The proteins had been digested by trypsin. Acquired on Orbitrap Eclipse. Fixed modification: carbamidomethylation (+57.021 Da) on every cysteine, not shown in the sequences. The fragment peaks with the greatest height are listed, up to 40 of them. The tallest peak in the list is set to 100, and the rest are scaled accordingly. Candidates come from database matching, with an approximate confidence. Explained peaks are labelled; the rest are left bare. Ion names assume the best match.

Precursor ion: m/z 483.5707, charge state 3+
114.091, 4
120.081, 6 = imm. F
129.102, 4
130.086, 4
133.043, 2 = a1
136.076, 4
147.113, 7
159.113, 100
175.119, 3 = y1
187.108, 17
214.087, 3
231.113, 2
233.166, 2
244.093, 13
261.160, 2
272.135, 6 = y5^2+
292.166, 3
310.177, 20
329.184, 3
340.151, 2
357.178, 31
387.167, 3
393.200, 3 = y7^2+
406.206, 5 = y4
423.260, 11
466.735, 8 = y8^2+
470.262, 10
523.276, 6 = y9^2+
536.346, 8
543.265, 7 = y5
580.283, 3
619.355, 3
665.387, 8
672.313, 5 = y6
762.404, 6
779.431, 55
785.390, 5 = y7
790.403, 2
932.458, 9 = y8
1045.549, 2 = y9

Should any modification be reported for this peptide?
No.

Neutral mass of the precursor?
In daltons, 1447.690, from (m/z − 1.00728) × 3.

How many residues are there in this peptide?
Number of residues: 13.

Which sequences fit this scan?
CGSVIFLEHGSSR
Posterior probability: 99%

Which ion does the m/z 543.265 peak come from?
The peak at m/z 543.265 belongs to y5, i.e. the last 5 residues (HGSSR), charge 1+.

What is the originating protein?
MIR domain-containing protein (TGME49_228630, S8GFY7), residues 185 to 197.